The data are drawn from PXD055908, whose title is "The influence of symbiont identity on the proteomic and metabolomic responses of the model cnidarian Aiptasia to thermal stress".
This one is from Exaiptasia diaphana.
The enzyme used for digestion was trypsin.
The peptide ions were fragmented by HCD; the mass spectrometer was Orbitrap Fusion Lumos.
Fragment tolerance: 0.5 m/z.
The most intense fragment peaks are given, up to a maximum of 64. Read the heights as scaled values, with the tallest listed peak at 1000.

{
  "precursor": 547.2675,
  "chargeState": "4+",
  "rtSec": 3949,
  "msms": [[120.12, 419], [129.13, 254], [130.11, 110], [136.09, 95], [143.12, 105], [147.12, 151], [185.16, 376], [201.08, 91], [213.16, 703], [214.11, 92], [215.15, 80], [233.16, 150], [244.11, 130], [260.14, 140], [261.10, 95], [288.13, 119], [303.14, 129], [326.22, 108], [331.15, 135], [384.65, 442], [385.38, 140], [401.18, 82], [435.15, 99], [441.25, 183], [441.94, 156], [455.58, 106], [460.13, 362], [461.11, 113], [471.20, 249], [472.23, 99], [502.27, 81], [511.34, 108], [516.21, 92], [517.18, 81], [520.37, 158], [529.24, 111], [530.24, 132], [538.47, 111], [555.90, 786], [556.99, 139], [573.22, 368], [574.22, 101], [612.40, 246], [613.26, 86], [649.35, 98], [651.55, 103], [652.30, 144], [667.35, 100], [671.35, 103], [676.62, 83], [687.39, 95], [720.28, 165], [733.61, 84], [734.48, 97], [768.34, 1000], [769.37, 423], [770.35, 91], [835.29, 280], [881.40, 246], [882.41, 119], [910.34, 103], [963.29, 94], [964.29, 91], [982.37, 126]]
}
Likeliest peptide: (+57.02)-C(+57.02)LELFNEIAEDKDNYKK
ID confidence: favoured
Labelled peaks: 147.12 y1, 667.35 y5, 910.34 y7, 520.37 y8²⁺, 555.90 y9²⁺, 612.40 y10²⁺, 331.15 b2, 460.13 b3, 573.22 b4, 720.28 b5, 963.29 b7, 687.39 b11-H2O²⁺, 303.14 a2, 120.12 Imm-F, 136.09 Imm-Y, 461.11 b3 M+1